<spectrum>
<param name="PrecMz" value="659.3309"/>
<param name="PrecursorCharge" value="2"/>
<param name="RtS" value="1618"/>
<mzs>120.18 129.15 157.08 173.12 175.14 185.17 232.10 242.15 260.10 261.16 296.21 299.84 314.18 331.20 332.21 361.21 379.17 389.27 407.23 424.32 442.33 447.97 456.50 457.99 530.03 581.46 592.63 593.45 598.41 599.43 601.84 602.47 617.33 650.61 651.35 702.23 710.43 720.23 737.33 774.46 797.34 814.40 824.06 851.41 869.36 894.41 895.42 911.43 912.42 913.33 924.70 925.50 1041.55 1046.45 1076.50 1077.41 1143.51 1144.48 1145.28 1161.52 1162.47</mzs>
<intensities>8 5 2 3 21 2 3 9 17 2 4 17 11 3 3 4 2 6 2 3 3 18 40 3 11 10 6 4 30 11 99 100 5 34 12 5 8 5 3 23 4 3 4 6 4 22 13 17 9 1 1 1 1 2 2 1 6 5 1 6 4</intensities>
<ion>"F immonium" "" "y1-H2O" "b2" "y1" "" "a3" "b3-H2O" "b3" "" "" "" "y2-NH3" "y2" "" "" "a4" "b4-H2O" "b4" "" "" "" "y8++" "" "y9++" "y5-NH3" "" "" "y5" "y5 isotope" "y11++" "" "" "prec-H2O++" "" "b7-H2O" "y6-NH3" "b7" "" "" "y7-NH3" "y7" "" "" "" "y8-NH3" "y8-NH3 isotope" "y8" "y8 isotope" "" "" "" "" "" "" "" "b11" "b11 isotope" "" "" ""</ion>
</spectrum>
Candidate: DGSFPSEPGLRR - 0.99
Modified residues: none
Calculated monoisotopic mass: 1316.6473 Da
Mass error: -0.0 ppm
Protein match: Cdc42 effector protein 1 (CDC42EP1, Q00587)
Protein positions: 178-189
Precursor neutral mass: 1316.647 Da

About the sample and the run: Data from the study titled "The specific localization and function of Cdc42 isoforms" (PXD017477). Source species: Homo sapiens. Digestion protease: trypsin. Instrument: Orbitrap Fusion (fragmentation by HCD). Fragment masses are of low resolution, good to about 0.5 m/z.